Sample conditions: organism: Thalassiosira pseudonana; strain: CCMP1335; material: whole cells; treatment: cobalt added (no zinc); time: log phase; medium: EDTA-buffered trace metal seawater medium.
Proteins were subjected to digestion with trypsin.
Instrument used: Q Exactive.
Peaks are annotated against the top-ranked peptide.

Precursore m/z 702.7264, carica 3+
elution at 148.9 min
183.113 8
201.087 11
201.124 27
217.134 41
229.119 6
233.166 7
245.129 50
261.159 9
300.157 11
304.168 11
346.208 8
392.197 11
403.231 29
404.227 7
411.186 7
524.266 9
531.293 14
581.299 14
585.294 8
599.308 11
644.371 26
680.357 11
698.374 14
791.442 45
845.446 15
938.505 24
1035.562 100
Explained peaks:
int. AE	201.087
a2	201.124
int. PF-CO	217.134
b2	229.119
int. FL-CO	233.166
int. PF	245.129
int. FL	261.159
b3	300.157
int. GVF	304.168
y4	346.208
int. PFF	392.197
y5	403.231
b4-H2O	411.186
b5-H2O	524.266
y6	531.293
b6-H2O	581.299
b6	599.308
y7	644.371
b7-H2O	680.357
b7	698.374
y8	791.442
b8	845.446
y9	938.505
y10	1035.562
Sequence: EVAEIGVFLIPFFLQGAGAK
ID confidence: near certain
PTMs: none; Elemental formula: C102H156N22O26; Precursor mass error: +0.6 ppm; Share of listed intensity explained: 96%; Cleavages seen: 12 of 19; Order not shown by the fragments: E1-V2, E4-G6, A17-K20